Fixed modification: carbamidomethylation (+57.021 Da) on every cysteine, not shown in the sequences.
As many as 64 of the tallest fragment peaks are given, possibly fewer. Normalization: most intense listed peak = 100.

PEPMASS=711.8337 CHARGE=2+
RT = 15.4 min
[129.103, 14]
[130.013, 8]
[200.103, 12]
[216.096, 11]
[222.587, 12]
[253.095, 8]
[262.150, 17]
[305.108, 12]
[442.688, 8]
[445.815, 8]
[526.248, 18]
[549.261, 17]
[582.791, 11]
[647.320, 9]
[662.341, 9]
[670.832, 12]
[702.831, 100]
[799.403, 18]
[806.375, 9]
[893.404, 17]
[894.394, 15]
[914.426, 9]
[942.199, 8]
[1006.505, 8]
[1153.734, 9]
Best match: EEIHDHLSAESR
Assignment confidence: 0.99
Theoretical neutral mass: 1421.6535 Da; Explained intensity: 55%; Bonds covered: 7 of 11; Protein's organism: Psylliodes chrysocephalus
Annotation:
253.095 → int(HD)
262.150 → y2
526.248 → y9 2+
549.261 → y5
582.791 → y10 2+
662.341 → y6
702.831 → p-H2O 2+
799.403 → y7
914.426 → y8

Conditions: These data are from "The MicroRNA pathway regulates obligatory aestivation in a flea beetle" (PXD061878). The sample material stems from Psylliodes chrysocephalus. Sample details: material: whole body, adult females (pool of 4). For digestion, trypsin was used. Instrument = Q Exactive; fragmentation = HCD.